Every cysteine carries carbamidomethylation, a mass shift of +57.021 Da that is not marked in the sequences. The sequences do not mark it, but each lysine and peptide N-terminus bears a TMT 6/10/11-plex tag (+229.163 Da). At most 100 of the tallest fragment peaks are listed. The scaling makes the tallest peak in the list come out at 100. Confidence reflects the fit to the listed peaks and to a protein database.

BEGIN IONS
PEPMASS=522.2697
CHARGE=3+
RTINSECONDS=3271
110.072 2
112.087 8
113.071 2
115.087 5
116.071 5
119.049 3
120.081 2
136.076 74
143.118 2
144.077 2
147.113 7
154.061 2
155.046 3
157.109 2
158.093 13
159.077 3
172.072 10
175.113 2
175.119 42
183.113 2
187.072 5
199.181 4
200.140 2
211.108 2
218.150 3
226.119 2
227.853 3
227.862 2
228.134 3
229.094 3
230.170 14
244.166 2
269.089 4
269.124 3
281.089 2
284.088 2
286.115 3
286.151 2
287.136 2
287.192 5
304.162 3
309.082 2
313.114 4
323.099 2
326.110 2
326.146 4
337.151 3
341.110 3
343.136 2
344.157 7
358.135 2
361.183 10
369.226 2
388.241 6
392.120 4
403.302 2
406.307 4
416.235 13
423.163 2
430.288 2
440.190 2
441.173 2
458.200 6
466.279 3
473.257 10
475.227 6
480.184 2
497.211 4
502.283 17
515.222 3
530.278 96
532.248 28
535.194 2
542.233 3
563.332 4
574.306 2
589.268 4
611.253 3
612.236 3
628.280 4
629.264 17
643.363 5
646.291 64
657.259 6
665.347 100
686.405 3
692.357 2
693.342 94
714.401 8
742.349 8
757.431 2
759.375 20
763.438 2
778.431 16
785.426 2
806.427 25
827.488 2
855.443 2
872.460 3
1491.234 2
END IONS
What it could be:
#1 GEGGYLINGNGER, 99%
Modified residues: only the fixed ones
Explained intensity: 82%
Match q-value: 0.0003
Protein: Succinate dehydrogenase [ubiquinone] flavoprotein subunit, mitochondrial (SdhA, Q94523)
Protein positions: 310-322
Precursor neutral mass: 1563.787 Da
Assignments:
112.087 imm. R-17
136.076 imm. Y
144.077 int(NG-28)
157.109 y1-18
158.093 y1-17
159.077 int(EG-28)
172.072 int(NG)
175.119 y1
187.072 int(EG)
200.140 int(IN-28)
228.134 int(IN)
229.094 int(GNG)
230.170 cleaved tag
286.115 int(NGN)
286.151 y2-18
287.136 y2-17
287.192 b1
304.162 y2
343.136 int(NGNG)
344.157 y3-17
358.135 int(GNGE)
361.183 y3
388.241 a2
416.235 b2
458.200 y4-17
473.257 b3
475.227 y4
502.283 a4
515.222 y5-17
530.278 b4
532.248 y5
628.280 y6-18
629.264 y6-17
646.291 y6
665.347 a5
693.342 b5
742.349 y7-17
759.375 y7
778.431 a6
806.427 b6
872.460 y8

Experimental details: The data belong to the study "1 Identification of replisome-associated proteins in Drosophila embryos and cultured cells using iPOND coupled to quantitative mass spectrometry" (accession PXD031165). The sample originates from Drosophila melanogaster. Recorded for this sample: extract: iPOND streptavidin pull-down of EdU-labelled nascent chromatin; multiplexed conditions: EdU pulse and thymidine chase replicates. Proteolysis was carried out with trypsin. Fragmented using HCD.